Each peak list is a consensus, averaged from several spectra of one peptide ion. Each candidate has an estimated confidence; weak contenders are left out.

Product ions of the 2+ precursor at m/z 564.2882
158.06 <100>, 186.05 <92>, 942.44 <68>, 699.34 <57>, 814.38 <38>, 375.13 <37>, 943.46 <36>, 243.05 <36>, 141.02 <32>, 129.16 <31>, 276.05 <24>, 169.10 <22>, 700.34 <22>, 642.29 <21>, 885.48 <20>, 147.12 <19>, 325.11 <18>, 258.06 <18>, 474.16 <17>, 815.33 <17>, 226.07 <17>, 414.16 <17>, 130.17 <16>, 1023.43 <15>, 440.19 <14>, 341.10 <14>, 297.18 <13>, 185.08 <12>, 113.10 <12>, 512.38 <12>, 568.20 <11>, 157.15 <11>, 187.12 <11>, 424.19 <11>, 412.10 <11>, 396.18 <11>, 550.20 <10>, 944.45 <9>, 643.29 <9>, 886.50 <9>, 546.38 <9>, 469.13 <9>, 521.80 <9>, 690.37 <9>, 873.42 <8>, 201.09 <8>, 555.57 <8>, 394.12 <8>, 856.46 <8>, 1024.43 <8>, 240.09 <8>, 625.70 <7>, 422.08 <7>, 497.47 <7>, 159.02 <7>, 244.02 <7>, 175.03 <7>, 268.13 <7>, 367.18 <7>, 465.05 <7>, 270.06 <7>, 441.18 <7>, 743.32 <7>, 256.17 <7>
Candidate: NAGADGPAVVEK, probability 99%
Modifications: none | Formula: C47H78N14O18 | Matched intensity: 63% | Bond coverage: 9 of 11 | Order not shown by the fragments: N1-A2, P7-A8
Peak assignments:
147.12	y1+
276.05	y2+
375.13	y3+
474.16	y4+
642.29	y6+
699.34	y7+
814.38	y8+
885.48	y9+
942.44	y10+
186.05	b2+
243.05	b3+
129.16	y1-H2O+
258.06	y2-H2O+
169.10	b2-NH3+
226.07	b3-NH3+
412.10	b5-NH3+
469.13	b6-NH3+
158.06	a2+
643.29	y6+ M+1
700.34	y7+ M+1
815.33	y8+ M+1
886.50	y9+ M+1
943.46	y10+ M+1

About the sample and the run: Source species: Zea mays. Fragmentation was done with HCD. Fragment m/z values are accurate only to about 0.5.